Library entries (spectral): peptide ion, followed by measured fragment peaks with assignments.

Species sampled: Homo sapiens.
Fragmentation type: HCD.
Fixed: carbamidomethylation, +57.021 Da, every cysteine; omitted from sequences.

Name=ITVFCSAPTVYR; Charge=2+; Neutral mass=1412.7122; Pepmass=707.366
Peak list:
mz 101.071 intens 73
mz 110.071 intens 206
mz 120.081 intens 389 imm F
mz 129.102 intens 204
mz 130.086 intens 78
mz 133.043 intens 77 imm C(cam)
mz 136.076 intens 123 imm Y
mz 143.118 intens 85
mz 147.113 intens 92
mz 165.102 intens 100
mz 173.129 intens 150 int TV-CO
mz 175.087 intens 163
mz 175.119 intens 269 y1
mz 181.097 intens 61
mz 187.144 intens 259 a2
mz 195.088 intens 62
mz 197.128 intens 568 b2-H2O
mz 199.180 intens 57
mz 201.123 intens 160 int TV
mz 215.139 intens 378 b2
mz 217.082 intens 57
mz 219.149 intens 182 int VF-CO
mz 228.135 intens 71
mz 247.144 intens 72 int VF
mz 249.160 intens 60
mz 251.176 intens 69
mz 296.197 intens 520 b3-H2O
mz 301.096 intens 57
mz 308.107 intens 129 int FC
mz 314.208 intens 60 b3
mz 338.182 intens 101 y2
mz 635.351 intens 534 y5
mz 650.824 intens 70 y11²⁺
mz 739.379 intens 116
mz 793.421 intens 773 y7
mz 941.452 intens 143
mz 953.452 intens 973 y8
mz 1100.519 intens 999 y9
mz 1199.589 intens 248 y10
mz 1300.635 intens 94 y11
P(correct): 0.99

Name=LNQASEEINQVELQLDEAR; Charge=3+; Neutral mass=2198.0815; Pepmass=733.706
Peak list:
mz 120.081 intens 69
mz 159.092 intens 111
mz 175.120 intens 115 y1
mz 183.114 intens 68
mz 201.124 intens 94 int VE-CO
mz 215.140 intens 66
mz 225.124 intens 53
mz 226.083 intens 66
mz 228.135 intens 174 b2
mz 229.119 intens 106 int VE
mz 242.151 intens 103 int LQ
mz 243.111 intens 215 int NQ
mz 246.158 intens 181 y2
mz 313.026 intens 83
mz 339.167 intens 91 b3-NH3
mz 356.194 intens 175 b3
mz 357.184 intens 109
mz 375.199 intens 179 y3
mz 427.232 intens 105 b4
mz 490.229 intens 314 y4
mz 499.265 intens 71
mz 564.273 intens 119
mz 603.312 intens 422 y5
mz 604.323 intens 107
mz 625.310 intens 59
mz 643.309 intens 62 b6
mz 713.357 intens 59 y6-H2O
mz 714.351 intens 91 y6-NH3
mz 731.372 intens 470 y6
mz 754.345 intens 75 b7-H2O
mz 755.333 intens 119 b7-NH3
mz 772.355 intens 174 b7
mz 844.454 intens 508 y7
mz 868.423 intens 108
mz 885.433 intens 114 b8
mz 955.482 intens 100 y8-H2O
mz 973.500 intens 999 y8
mz 1072.567 intens 295 y9
mz 1127.543 intens 83 b10
mz 1315.673 intens 71
P(correct): 0.99

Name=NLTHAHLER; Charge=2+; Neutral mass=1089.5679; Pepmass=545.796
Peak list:
mz 110.073 intens 317 imm H
mz 120.082 intens 84
mz 129.103 intens 126
mz 133.263 intens 79
mz 155.118 intens 100
mz 175.120 intens 305 y1
mz 183.114 intens 124
mz 185.131 intens 121
mz 200.141 intens 787 a2
mz 200.828 intens 105
mz 217.194 intens 106
mz 224.420 intens 99
mz 228.137 intens 209 b2
mz 239.113 intens 134
mz 245.099 intens 110
mz 266.074 intens 120
mz 381.706 intens 753 y6²⁺
mz 417.248 intens 185 y3
mz 429.911 intens 135
mz 432.231 intens 684 y7²⁺
mz 472.293 intens 208
mz 528.784 intens 186
mz 537.290 intens 725 b5
mz 550.336 intens 195
mz 554.311 intens 316 y4
mz 625.350 intens 999 y5
mz 626.343 intens 248
mz 762.409 intens 929 y6
mz 863.455 intens 749 y7
mz 1109.388 intens 199
P(correct): 0.99

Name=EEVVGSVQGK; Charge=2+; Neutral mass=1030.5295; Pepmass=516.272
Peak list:
mz 129.066 intens 19
mz 129.102 intens 38 y1-H2O
mz 147.113 intens 21 y1
mz 167.081 intens 25
mz 171.149 intens 84 int VV-CO
mz 195.077 intens 52
mz 199.144 intens 34 int VV
mz 204.134 intens 112 y2
mz 213.087 intens 70
mz 226.119 intens 51 int VGS-H2O
mz 228.134 intens 40 int VQ
mz 231.098 intens 215 a2
mz 241.082 intens 158 b2-H2O
mz 244.129 intens 40 int VGS
mz 259.093 intens 390 b2
mz 261.155 intens 21
mz 297.191 intens 15
mz 312.155 intens 119
mz 314.183 intens 60 y3-H2O
mz 315.166 intens 103 y3-NH3
mz 325.187 intens 25
mz 328.690 intens 17 y7-H2O²⁺
mz 332.193 intens 148 y3
mz 337.696 intens 30 y7²⁺
mz 340.151 intens 206 b3-H2O
mz 343.197 intens 25 int VVGS
mz 358.161 intens 104 b3
mz 372.188 intens 25 int GSVQ
mz 411.227 intens 46
mz 431.261 intens 75 y4
mz 439.221 intens 38 b4-H2O
mz 471.256 intens 25
mz 518.293 intens 106 y5
mz 557.305 intens 44 y6-H2O
mz 558.292 intens 39 y6-NH3
mz 575.315 intens 999 y6
mz 656.372 intens 20 y7-H2O
mz 657.367 intens 27
mz 674.383 intens 553 y7
mz 773.452 intens 248 y8
P(correct): 0.99

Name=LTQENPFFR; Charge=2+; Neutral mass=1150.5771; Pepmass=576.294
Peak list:
mz 142.122 intens 113
mz 147.112 intens 206
mz 169.133 intens 118
mz 171.076 intens 122
mz 175.119 intens 198 y1
mz 187.144 intens 477 a2
mz 197.128 intens 181 b2-H2O
mz 201.123 intens 139
mz 204.134 intens 188
mz 212.102 intens 114 int NP
mz 215.139 intens 282 b2
mz 230.113 intens 218 int TQ
mz 238.094 intens 180
mz 285.009 intens 124
mz 299.061 intens 110
mz 322.187 intens 172 y2
mz 325.187 intens 145 b3-H2O
mz 355.069 intens 423
mz 401.694 intens 151
mz 416.213 intens 267
mz 442.183 intens 218
mz 460.224 intens 389 y7-H2O²⁺
mz 492.292 intens 402
mz 566.308 intens 977 y4
mz 611.273 intens 156
mz 652.320 intens 116
mz 680.351 intens 674 y5
mz 683.231 intens 117
mz 695.442 intens 199
mz 702.375 intens 427
mz 724.363 intens 127
mz 727.449 intens 126
mz 771.372 intens 195
mz 802.382 intens 140
mz 809.393 intens 942 y6
mz 886.523 intens 339
mz 911.554 intens 113
mz 920.421 intens 245 y7-NH3
mz 937.449 intens 999 y7
mz 1038.501 intens 320 y8
P(correct): 0.99